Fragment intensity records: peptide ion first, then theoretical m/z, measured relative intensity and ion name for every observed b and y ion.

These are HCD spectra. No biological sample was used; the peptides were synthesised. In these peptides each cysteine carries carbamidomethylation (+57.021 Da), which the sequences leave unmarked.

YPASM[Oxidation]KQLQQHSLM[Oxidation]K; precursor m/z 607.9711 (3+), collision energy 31
(147.113 583) = y1
(261.123 583) = b2
(294.148 250) = y2
(332.160 167) = b3
(494.264 250) = y4
(564.795 167) = y9²⁺
(596.295 83) = b10²⁺
(628.843 167) = y10²⁺
(631.323 250) = y5
(702.360 167) = y11²⁺
(708.340 167) = b12²⁺
(745.876 417) = y12²⁺
(759.382 167) = y6
(764.882 167) = b13²⁺
(781.395 1000) = y13²⁺
(829.921 583) = y14²⁺
(838.400 83) = b14²⁺
(887.440 83) = y7
(1000.524 167) = y8

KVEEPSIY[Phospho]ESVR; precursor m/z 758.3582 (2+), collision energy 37
(175.119 180) = y1
(228.171 70) = b2
(274.187 50) = y2
(357.213 80) = b3
(361.219 120) = y3
(486.256 70) = b4
(490.262 50) = y4
(515.734 140) = y8²⁺
(733.292 130) = y5
(783.425 10) = b7
(846.376 80) = y6
(933.408 200) = y7
(1030.460 1000) = y8
(1159.503 50) = y9
(1288.546 100) = y10
(1387.614 100) = y11

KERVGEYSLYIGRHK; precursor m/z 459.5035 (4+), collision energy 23
(147.113 200) = y1
(249.151 25) = y4²⁺
(305.693 150) = y5²⁺
(350.193 25) = b6²⁺
(387.224 150) = y6²⁺
(431.725 50) = b7²⁺
(440.273 75) = y3
(443.767 50) = y7²⁺
(475.241 225) = b8²⁺
(487.283 75) = y8²⁺
(497.294 575) = y4
(517.947 75) = b13³⁺
(526.623 50) = y13³⁺
(531.783 600) = b9²⁺
(563.634 375) = b14³⁺
(568.814 50) = y9²⁺
(569.637 1000) = y14³⁺
(613.314 400) = b10²⁺
(773.442 50) = y6
(776.418 25) = b13²⁺

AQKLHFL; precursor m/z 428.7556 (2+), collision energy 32
(132.102 190) = y1
(200.103 560) = b2
(279.170 650) = y2
(289.674 140) = b5²⁺
(329.208 70) = y5²⁺
(363.208 80) = b6²⁺
(393.237 60) = y6²⁺
(416.229 1000) = y3
(441.282 210) = b4
(529.313 290) = y4
(578.341 470) = b5
(657.408 850) = y5
(725.409 50) = b6
(785.467 50) = y6

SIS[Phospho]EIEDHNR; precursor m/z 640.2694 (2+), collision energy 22
(175.119 90) = y1
(201.123 220) = b2
(289.162 180) = y2
(368.122 180) = b3
(426.221 370) = y3
(456.712 160) = y7²⁺
(497.164 140) = b4
(540.211 1000) = y8²⁺
(541.248 290) = y4
(610.248 150) = b5
(670.290 820) = y5
(783.374 440) = y6
(854.318 50) = b7
(912.417 330) = y7
(991.377 120) = b8
(1079.415 370) = y8